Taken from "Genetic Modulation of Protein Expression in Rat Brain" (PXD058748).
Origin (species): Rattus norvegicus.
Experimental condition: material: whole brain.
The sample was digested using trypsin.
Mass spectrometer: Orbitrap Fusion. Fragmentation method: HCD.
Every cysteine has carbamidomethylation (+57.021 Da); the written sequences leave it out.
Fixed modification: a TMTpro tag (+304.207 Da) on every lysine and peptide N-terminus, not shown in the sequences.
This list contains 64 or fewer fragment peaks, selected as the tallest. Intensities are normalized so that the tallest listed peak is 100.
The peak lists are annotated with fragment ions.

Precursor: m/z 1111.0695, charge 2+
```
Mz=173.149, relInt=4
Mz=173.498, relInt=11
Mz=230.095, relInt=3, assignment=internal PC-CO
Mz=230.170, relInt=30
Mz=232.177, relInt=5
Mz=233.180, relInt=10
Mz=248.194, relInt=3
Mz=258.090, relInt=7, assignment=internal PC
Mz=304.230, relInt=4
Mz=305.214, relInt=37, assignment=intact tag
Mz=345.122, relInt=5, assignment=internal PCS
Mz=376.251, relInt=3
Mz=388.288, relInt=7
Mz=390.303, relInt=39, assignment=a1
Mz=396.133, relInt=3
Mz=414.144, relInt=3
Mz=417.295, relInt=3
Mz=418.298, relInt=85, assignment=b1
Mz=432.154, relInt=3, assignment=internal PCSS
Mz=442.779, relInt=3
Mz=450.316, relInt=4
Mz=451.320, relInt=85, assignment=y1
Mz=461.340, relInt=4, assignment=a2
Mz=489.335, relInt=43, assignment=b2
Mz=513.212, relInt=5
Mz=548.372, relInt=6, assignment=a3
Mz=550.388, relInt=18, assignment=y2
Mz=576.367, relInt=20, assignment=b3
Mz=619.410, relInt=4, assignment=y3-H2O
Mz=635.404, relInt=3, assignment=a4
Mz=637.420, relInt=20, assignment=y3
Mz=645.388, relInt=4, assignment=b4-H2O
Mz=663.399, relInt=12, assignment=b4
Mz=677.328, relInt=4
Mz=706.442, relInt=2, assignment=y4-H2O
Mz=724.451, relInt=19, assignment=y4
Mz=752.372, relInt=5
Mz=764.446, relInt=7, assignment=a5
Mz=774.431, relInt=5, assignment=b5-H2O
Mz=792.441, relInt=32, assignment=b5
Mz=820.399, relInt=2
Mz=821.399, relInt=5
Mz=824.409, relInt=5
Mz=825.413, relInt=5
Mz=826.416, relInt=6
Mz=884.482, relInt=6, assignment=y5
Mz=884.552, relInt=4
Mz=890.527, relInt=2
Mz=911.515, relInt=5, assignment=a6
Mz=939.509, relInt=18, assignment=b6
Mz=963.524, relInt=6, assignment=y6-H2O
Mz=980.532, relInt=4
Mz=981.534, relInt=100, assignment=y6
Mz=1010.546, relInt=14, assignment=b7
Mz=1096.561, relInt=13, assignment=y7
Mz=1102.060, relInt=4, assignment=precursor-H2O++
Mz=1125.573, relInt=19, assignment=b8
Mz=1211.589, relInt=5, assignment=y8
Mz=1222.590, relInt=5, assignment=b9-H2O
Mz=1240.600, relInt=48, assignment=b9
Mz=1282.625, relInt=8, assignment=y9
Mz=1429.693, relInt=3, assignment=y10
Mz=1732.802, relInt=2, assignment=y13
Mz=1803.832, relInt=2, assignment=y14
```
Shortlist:
#1 IASSEFADDPCSSVK	firm
Modified residues: only the fixed ones; Elemental formula: C83[13C]14H155N19[15N]4O33S; Mass error: +0.7 ppm; Cleavages seen: 14 of 14